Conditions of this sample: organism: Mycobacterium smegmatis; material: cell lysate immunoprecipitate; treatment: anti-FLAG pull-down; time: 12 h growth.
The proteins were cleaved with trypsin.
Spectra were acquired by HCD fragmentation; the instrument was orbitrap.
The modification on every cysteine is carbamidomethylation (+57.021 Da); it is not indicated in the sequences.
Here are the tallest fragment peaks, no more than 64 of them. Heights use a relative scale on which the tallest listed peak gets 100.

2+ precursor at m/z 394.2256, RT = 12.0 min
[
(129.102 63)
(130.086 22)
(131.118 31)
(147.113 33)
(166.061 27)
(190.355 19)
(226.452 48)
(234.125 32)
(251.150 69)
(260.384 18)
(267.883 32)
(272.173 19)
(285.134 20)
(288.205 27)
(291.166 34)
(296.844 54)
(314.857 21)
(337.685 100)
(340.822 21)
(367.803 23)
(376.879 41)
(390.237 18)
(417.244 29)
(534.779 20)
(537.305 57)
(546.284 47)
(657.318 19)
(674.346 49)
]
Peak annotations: 129.102 y1-18; 130.086 y1-17; 147.113 y1; 251.150 b2; 291.166 y3; 337.685 y6^2; 390.237 y4; 537.305 y5
Top candidate: LHFVSGK [almost certain]
Mods: none; Chemical formula: C37H58N10O9; Error: -2.8 ppm; Share of listed intensity explained: 40%; Bond coverage: 5 of 6; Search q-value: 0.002; Residues the ladder does not order: S5-G6